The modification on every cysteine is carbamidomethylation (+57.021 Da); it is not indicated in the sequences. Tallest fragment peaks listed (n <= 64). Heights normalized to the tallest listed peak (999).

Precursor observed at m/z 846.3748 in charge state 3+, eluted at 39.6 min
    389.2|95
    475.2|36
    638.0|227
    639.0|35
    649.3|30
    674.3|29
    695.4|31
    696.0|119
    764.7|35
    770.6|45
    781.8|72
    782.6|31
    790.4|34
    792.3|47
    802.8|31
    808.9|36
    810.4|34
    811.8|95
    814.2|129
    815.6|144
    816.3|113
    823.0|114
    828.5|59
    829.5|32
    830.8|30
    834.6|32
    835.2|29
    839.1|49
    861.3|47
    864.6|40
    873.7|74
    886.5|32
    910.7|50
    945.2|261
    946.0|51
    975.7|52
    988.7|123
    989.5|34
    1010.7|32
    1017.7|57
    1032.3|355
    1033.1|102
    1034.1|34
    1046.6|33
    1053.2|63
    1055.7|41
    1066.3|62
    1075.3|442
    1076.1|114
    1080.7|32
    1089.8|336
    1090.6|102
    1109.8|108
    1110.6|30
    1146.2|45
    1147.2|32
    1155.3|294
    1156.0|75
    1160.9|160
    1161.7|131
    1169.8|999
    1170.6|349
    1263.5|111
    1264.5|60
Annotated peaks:
mz,ion
389.2,y3 +CPL
792.3,y6 +CQD
638.0,y10^2
695.4,y11^2 +D
839.1,y14^2 +SAE
945.2,y16^2 +PD
988.7,y17^2 +S
1032.3,y18^2 +S
1089.8,y19^2 +D
1169.8,y20^2 +C
823.0,y21^3 +K
475.2,b4
649.3,b6 +SS
861.3,b8 +PD
1263.5,b12
1017.7,b18^2
1075.3,b19^2 +D
1155.3,b20^2 +C
1264.5,b12+i
Proposed sequence: AKCDSSPDSAEDVRKVCQDCPL
Posterior probability: 0.99
Other candidates: none
Chemical formula: C100H165N31O40S3
Monoisotopic mass: 2536.0992 Da
Error: +1.3 ppm
Explained intensity: 55%
Bond coverage: 13 of 21
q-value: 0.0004
Species: Homo sapiens
Order taken from the database: P7-D8, S9-E11, V13-V16, C17-Q18, P21-L22

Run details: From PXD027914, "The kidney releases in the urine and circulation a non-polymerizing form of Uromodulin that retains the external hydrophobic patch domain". Organism(s): Homo sapiens. The sample: method: Orbitrap Fusion Lumos, chymotrypsin digest, CID. Protease: chymotrypsin. The data were collected using CID fragmentation. Fragments were measured at unit resolution, so match them within 0.5 m/z.